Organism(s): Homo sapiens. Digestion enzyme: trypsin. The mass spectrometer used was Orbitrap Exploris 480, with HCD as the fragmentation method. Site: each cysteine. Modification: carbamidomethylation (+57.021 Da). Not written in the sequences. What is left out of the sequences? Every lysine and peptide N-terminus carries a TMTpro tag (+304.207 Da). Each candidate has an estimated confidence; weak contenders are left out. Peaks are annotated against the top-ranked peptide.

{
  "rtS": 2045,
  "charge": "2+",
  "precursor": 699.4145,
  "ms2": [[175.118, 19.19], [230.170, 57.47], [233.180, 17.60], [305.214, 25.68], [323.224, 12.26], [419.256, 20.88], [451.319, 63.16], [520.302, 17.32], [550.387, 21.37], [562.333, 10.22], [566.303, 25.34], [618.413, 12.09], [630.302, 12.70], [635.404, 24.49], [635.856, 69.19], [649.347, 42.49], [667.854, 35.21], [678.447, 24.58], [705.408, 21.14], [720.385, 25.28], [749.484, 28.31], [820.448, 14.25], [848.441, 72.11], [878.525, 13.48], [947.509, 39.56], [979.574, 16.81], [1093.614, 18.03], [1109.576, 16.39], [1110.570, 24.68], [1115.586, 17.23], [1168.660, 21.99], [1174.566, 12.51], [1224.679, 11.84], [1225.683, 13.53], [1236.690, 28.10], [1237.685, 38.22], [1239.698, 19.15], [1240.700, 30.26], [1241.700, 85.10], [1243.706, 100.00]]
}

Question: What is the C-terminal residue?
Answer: It is lysine (K).

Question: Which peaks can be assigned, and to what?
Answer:
y1	451.319
y2	550.387
y3	678.447
y4	749.484
y5	878.525
y6	979.574
b1	419.256
b2	520.302
b3	649.347
b4	720.385
b5	848.441
b6	947.509
a5	820.448
tag ion	305.214

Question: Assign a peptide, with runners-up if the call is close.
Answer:
- NTEAQVK | 99%

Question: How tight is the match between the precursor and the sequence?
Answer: Taking 699.4158 as the calculated m/z, the error equals -1.9 ppm.

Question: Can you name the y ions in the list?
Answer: y1, y2, y3, y4, y5 and y6.